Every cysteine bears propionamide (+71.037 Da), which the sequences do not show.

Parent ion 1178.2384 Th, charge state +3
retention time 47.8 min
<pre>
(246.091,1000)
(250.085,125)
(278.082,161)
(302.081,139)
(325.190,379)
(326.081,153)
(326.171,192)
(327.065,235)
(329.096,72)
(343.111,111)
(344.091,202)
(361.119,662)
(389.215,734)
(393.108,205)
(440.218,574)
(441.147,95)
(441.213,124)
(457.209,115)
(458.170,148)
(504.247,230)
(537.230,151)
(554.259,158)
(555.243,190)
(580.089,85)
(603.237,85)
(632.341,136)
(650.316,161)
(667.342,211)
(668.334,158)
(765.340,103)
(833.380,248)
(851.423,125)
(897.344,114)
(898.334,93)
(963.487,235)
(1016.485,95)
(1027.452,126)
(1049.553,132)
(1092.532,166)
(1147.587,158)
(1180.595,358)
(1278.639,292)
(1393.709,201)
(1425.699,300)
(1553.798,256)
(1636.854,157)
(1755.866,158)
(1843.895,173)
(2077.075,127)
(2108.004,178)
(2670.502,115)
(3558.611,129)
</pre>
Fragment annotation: b2 = 246.091; PLN internal = 325.190; DPL internal = 326.171; b3-H2O = 343.111; b3-NH3 = 344.091; b3 = 361.119; y3 = 389.215; DPLN internal = 440.218; b4-NH3 = 441.147; MDPL internal = 457.209; b4 = 458.170; y4 = 504.247; PLNDN internal = 554.259; y5 = 632.341; PLNDNI internal = 667.342; y6-NH3 = 833.380; b8-NH3 = 897.344; y7 = 963.487; b9 = 1027.452; y8 = 1092.532; y10 = 1278.639; b13 = 1425.699; y12 = 1553.798; y14 = 1755.866; b19 = 2108.004
Best match: NMDPLNDNIATLLHQSSDKFVSELW[Dioxidation]KDVDR [0.40]

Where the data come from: The analysed material came from Homo sapiens. The sample: material: primary hepatic stellate cells; treatment: recombinant His-tagged TSG-6; time: 2 h; extract: anti-His tag co-immunoprecipitation. Digested with trypsin. Which instrument and fragmentation? Orbitrap Fusion and HCD.